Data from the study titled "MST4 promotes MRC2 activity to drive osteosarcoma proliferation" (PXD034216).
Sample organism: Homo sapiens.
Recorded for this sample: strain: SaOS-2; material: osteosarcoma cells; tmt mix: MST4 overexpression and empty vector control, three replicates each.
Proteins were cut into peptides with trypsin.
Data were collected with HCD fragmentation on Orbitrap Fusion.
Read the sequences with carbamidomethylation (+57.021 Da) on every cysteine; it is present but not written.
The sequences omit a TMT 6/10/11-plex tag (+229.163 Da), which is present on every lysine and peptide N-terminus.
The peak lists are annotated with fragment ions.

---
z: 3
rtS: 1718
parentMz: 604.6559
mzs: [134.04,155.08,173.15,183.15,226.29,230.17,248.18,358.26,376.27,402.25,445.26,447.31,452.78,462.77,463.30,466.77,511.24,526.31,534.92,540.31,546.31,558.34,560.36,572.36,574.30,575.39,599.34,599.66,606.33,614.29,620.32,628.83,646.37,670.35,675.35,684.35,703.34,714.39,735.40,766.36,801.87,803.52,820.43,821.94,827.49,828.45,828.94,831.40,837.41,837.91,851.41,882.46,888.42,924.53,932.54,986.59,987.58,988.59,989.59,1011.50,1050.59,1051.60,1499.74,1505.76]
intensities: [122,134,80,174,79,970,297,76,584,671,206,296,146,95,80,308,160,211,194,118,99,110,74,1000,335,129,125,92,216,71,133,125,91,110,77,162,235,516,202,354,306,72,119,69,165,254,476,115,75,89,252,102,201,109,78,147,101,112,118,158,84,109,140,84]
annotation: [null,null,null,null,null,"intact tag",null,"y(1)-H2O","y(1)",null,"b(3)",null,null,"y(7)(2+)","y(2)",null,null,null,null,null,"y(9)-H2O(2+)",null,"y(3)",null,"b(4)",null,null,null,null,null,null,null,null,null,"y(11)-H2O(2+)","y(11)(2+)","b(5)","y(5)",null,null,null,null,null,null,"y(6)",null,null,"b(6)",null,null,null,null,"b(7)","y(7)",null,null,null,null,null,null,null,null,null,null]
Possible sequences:
1. SGAEEQGPID[-18.0106]GPSK (fairly confident)
Modified residues: dehydration on D10; Elemental formula: C72[13C]8H128N18[15N]2O27; Precursor error: -0.4 ppm; Explained intensity: 32%; Backbone bonds with an ion: 10 of 13; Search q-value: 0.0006; Source protein: Trans-Golgi network integral membrane protein 2 (TGOLN2, O43493); Residues: 224-237; Taxon: Homo sapiens; Order taken from the database: S1-A3, D10-G11